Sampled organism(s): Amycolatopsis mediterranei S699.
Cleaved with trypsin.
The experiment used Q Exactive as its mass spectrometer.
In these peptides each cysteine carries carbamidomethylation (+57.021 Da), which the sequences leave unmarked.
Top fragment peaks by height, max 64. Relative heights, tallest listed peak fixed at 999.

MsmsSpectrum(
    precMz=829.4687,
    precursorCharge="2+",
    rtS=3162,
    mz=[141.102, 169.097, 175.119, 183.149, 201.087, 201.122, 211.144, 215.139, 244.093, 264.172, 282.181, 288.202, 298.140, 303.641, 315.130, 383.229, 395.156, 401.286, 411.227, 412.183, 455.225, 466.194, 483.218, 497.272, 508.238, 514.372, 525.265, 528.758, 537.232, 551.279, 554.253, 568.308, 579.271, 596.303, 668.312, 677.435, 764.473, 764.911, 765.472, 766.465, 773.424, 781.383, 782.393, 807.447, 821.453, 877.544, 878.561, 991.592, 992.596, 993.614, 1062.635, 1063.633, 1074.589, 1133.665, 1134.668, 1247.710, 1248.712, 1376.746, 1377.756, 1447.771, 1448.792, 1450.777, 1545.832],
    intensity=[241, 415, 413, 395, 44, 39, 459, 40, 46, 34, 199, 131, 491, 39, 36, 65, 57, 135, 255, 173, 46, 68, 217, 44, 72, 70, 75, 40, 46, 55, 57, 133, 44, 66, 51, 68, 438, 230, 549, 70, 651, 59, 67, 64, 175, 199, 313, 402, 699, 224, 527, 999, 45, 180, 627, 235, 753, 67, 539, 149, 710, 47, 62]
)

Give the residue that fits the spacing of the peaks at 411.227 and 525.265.
The gap comes to 114.038. The residue that fits is asparagine (N), residue mass 114.043.

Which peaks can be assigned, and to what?
175.119  y1
288.202  y2
401.286  y3
514.372  y4
677.435  y5
877.544  y7
991.592  y8
1062.635  y9
1133.665  y10
1247.710  y11
1376.746  y12
211.144  b2
282.181  b3
411.227  b4
525.265  b5
596.303  b6
781.383  b8
264.172  b3-H2O
508.238  b5-NH3
579.271  b6-NH3
183.149  a2
383.229  a4
497.272  a5
568.308  a6
298.140  PAE internal
315.130  AEN internal
412.183  PAEN internal
483.218  PAENA internal
554.253  PAENAA internal

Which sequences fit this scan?
LPAENAANISYLLLR
ID confidence: secure, 99%

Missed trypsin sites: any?
No site was missed.

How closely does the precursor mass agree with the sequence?
The m/z calculates to 829.4672, so the error is +1.8 ppm.

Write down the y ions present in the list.
y1, y2, y3, y4, y5, y7, y8, y9, y10, y11 and y12.

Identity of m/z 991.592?
Identity of m/z 991.592: y8 - the last 8 residues (NISYLLLR), charge 1+.